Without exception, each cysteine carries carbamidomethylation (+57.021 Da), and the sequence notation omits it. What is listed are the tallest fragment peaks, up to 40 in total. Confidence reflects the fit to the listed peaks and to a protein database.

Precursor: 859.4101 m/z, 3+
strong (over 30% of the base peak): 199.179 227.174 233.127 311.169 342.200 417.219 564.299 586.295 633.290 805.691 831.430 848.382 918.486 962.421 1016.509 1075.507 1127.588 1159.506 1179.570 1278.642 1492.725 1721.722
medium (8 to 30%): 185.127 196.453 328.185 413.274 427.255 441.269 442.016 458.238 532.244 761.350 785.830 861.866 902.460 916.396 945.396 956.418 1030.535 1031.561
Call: GIVPVNFQPTQCCLNSQTDNQR (90%)
Mods: only the fixed ones
Chemical formula: C106H170N34O37S2
Calculated mass: 2575.1908 Da
Mass error: +6.9 ppm
Share of listed intensity explained: 32%
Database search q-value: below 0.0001
Species: Sparus aurata
Observed mass: 2575.208 Da
Assigned peaks: {"417.219": "y3+", "532.244": "y4+", "633.290": "y5+", "761.350": "y6+", "848.382": "y7+", "962.421": "y8+", "1075.507": "y9+", "1721.722": "y14+", "945.396": "y8-NH3+", "916.396": "y15-H2O++", "311.169": "int(PVN)", "458.238": "int(PVNF)", "586.295": "int(PVNFQ)"}

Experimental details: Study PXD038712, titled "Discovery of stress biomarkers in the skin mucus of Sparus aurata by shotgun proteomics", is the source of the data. organism=Sparus aurata. Proteolysis was carried out with trypsin. The data come from Q Exactive.